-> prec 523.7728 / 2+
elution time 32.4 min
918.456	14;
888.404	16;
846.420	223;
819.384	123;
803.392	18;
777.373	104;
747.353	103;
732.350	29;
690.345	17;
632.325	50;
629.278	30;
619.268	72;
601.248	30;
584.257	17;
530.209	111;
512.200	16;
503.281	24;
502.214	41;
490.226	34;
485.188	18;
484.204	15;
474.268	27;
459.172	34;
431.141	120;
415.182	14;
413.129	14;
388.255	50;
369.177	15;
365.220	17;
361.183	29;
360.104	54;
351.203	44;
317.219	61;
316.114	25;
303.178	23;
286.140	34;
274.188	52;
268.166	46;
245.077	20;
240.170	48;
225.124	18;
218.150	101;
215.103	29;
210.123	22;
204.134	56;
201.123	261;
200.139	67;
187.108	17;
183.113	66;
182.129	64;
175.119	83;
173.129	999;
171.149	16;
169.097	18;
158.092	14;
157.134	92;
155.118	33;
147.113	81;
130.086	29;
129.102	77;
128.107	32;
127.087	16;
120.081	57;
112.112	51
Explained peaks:
- 173.129: a2
- 201.123: b2
- 846.420: y8
- 431.141: internal DEN[Deamidated]A
- 747.353: y7
- 218.150: y2
- 147.113: y1
- 129.102: y1-H2O
- 200.139: y2-H2O
- 183.113: b2-H2O
- 317.219: y3
- 360.104: internal DEN[Deamidated]
- 388.255: y4
- 632.325: y6
- 459.172: internal VDEN[Deamidated]
- 286.140: internal N[Deamidated]AV
- 130.086: y1-NH3
- 215.103: internal VD
- 316.114: internal EN[Deamidated]A
- 503.281: y5
- 245.077: internal DE
- 187.108: internal VD-CO
- 415.182: internal EN[Deamidated]AV
Match: TVVDEN[Deamidated]AVAK (almost certain, 99%)
Modifications: deamidation on N6; Molecular formula: C44H75N11O18; Mass error: +1.8 ppm
Probably co-isolated: QVSIEEGER [z=2] - y1 175.119, y3 361.183, y4 490.226, y5 619.268, y6 732.350, y7 819.384, y8 918.456

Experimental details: Sample source (organism): Homo sapiens. Frag. method: HCD.